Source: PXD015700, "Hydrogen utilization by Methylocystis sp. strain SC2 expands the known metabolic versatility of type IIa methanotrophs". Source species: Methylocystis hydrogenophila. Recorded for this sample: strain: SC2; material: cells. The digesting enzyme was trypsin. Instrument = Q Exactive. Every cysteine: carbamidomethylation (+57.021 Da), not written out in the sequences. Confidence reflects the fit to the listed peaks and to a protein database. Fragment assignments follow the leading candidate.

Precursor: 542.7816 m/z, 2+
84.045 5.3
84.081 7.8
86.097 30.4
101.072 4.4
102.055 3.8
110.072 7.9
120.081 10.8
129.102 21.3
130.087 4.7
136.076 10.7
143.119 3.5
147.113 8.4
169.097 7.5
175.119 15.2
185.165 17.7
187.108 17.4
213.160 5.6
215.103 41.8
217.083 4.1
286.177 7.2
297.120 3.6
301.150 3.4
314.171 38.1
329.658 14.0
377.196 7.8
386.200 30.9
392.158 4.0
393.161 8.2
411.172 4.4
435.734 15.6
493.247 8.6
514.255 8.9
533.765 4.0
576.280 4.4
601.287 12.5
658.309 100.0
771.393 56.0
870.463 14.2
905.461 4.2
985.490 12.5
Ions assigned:
175.119: y1
377.196: y3
514.255: y4
601.287: y5
301.150: y5 2+
658.309: y6
329.658: y6 2+
771.393: y7
386.200: y7 2+
870.463: y8
435.734: y8 2+
985.490: y9
493.247: y9 2+
215.103: b2
314.171: b3
187.108: a2
286.177: a3
185.165: int VI-CO
213.160: int VI
86.097: immonium L/I
110.072: immonium H
Ranked matches: {"VDVIGSHAMR": "confident, 99%"}
Mods: none
Theoretical neutral mass: 1083.5495 Da
Cleavages seen: 8 of 9
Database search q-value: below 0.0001
Neutral mass: 1083.549 Da
Residues whose order the peaks leave open: A8-M9